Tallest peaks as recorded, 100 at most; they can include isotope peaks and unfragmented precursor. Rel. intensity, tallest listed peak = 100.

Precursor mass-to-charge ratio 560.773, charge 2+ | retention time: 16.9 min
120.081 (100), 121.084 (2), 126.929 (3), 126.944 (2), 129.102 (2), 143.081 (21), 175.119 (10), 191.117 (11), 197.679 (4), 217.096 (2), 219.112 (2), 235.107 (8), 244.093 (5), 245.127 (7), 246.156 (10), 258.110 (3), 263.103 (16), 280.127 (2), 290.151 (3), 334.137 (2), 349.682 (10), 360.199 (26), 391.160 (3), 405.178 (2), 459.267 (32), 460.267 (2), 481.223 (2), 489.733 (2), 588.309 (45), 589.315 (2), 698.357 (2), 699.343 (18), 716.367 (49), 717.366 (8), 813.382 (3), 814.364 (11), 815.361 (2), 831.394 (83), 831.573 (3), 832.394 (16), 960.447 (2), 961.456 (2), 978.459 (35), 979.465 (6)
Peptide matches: {"AAFDQEVNAR": 0.99}
Mods: none | Chemical formula: C47H73N15O17 | Matched intensity: 96% | Bonds covered: 8 of 9 | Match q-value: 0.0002 | Observed mass: 1119.531 Da
Peak assignments:
- y1, 175.119
- y2, 246.156
- y3, 360.199
- y4, 459.267
- y5, 588.309
- y6, 716.367
- y7, 831.394
- y8, 978.459
- y8++, 489.733
- b2, 143.081
- b3, 290.151
- b4, 405.178
- y6-H2O, 698.357
- y6-NH3, 699.343
- y6-H2O++, 349.682
- y7-H2O, 813.382
- y7-NH3, 814.364
- y8-H2O, 960.447
- y8-NH3++, 481.223
- internal-AF-CO, 191.117
- internal-AF, 219.112
- internal-FD-CO, 235.107
- internal-DQ, 244.093
- internal-QE, 258.110
- internal-FD, 263.103
- internal-AFD, 334.137
- internal-FDQ, 391.160
- immonium F, 120.081
- immonium F iso1, 121.084
- y4 iso1, 460.267
- y5 iso1, 589.315
- y6 iso1, 717.366
- y7-NH3 iso1, 815.361
- y7 iso1, 832.394
- y8-H2O iso1, 961.456
- y8 iso1, 979.465

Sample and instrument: Protease: trypsin. How were the ions fragmented? By HCD.